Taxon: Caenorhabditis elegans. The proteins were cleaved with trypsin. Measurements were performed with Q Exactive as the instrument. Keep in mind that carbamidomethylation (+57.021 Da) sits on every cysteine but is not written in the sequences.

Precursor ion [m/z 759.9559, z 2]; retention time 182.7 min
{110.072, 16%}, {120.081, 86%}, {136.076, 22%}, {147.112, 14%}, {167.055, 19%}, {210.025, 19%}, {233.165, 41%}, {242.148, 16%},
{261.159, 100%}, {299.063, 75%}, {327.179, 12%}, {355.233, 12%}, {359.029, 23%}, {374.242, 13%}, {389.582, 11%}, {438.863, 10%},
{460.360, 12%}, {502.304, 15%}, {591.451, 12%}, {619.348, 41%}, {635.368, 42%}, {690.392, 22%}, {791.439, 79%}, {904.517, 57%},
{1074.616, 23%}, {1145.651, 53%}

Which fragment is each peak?
y5 619.348
y6 690.392
y7 791.439
y8 904.517
y10 1074.616
y11 1145.651
b2 261.159
b3 374.242
b5 502.304
a2 233.165
int IAG 242.148
int LIAG 355.233
immonium F 120.081

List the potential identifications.
FLIAGLITAPFLSR, 99%

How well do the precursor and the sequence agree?
theoretical_mz=759.9558; error=+0.2 ppm.